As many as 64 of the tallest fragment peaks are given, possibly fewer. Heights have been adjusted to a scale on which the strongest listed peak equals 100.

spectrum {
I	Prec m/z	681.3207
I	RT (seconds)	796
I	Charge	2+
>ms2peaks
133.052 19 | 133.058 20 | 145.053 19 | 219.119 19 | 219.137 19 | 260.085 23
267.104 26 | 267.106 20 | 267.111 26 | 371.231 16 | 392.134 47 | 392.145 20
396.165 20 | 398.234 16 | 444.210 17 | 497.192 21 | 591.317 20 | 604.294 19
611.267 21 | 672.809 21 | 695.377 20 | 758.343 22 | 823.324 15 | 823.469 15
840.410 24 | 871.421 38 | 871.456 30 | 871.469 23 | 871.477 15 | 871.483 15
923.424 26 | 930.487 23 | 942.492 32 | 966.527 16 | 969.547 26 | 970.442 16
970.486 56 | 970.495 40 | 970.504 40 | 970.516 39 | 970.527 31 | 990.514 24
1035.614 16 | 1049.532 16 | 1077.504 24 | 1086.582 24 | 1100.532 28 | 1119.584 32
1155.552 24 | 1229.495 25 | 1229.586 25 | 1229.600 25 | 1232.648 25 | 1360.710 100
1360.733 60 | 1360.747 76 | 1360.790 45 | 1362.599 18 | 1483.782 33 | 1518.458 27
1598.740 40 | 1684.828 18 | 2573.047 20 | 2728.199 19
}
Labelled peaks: 133.058: y1, 267.111: b2, 392.145: y4, 396.165: b3, 604.294: y6, 611.267: b5, 672.809: precursor-NH3(2+), 758.343: b6, 871.421: b7, 942.492: a8, 966.527: y9, 970.495: b8, 1077.504: y10-H2O, 1229.586: b11
Hits: {"(ac)-SHEKSFLVSGDN": 0.99}
Formula: C58H88N16O22
Bonds covered: 7 of 11

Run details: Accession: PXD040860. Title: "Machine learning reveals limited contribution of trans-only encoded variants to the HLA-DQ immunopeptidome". The sample was sourced from Homo sapiens. The sample: run type: fraction series; strain: IHW09031; material: HLA-homozygous B lymphoblastoid cells; medium: RPMI with 15% fetal bovine serum and sodium pyruvate; extract: HLA-DQ-bound peptides (SPVL3 antibody affinity eluate); fraction: RP-HPLC fraction 19. Was there a digestion step? No, the peptides were measured without protease treatment. Instrument of acquisition: TripleTOF 5600.